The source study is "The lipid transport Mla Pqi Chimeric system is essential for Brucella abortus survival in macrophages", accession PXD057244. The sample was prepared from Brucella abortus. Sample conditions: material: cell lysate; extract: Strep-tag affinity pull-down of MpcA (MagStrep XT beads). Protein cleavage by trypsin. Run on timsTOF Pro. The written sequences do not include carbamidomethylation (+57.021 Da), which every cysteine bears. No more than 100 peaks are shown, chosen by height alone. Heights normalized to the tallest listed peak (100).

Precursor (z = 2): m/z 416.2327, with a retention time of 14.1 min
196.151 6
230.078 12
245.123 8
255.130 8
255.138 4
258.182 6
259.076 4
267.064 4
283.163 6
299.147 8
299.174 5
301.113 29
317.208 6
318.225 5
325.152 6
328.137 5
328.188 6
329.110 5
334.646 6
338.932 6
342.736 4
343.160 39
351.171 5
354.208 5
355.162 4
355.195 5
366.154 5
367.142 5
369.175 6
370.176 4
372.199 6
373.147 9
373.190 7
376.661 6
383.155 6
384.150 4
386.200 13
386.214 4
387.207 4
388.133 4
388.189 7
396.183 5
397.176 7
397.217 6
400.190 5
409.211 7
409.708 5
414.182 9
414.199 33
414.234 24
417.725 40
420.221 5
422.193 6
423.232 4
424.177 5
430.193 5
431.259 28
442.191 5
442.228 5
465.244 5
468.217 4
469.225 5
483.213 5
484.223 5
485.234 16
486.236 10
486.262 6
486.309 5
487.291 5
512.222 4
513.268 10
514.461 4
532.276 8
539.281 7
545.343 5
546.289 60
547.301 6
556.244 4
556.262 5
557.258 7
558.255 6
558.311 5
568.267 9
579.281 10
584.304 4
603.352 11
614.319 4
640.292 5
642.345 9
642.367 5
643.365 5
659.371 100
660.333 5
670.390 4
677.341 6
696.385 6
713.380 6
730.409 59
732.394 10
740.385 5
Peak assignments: 431.259: y4+, 546.289: y5+ +D, 659.371: y6+ +L, 730.409: y7+ +A, 414.234: y4-NH3+, 642.345: y6-NH3+, 713.380: y7-NH3+, 568.267: b6-H2O+, 258.182: a3+, 301.113: internal DNA, 343.160: internal LDN, 414.199: internal ALDN
Best match: TALDNAVK
Estimated probability: 0.98
Mods: none | Calculated mass: 830.4498 Da | Precursor error: +1.3 ppm | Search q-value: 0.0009 | Observed mass: 830.451 Da